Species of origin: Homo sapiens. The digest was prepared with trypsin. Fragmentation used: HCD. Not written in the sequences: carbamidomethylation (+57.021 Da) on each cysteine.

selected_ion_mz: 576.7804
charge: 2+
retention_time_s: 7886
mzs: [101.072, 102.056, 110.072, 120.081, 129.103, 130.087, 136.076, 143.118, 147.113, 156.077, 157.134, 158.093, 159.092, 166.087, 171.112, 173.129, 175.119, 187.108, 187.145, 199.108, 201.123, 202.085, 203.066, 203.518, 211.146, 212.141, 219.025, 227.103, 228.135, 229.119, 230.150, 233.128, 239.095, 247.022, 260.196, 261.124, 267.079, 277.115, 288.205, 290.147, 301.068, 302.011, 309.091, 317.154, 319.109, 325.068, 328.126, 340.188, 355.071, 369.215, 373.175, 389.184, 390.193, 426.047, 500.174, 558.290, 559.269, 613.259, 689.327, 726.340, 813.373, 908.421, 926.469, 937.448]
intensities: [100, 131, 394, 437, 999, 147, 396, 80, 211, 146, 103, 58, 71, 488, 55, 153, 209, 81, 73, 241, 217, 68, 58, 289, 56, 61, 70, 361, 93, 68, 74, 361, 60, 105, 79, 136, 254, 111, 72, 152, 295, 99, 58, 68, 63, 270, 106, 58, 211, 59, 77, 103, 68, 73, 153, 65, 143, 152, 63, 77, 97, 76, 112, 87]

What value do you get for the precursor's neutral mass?
Take the m/z, subtract 1.00728, multiply what remains by 2, and you get 1151.546 Da.

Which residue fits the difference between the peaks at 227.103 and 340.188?
The gap comes to 113.085. The residue that fits is leucine or isoleucine (L/I), residue mass 113.084.

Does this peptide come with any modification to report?
None.

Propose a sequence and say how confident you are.
PELSLLGDGDH (99%)

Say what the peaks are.
102.056 Imm-E, 110.072 Imm-H, 156.077 y(1), 199.108 a(2), 227.103 b(2), 328.126 y(3), 340.188 b(3), 500.174 y(5), 613.259 y(6), 726.340 y(7), 813.373 y(8), 926.469 y(9)

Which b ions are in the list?
b2 and b3.

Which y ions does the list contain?
y1, y3, y5, y6, y7, y8 and y9.

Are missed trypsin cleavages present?
None were missed.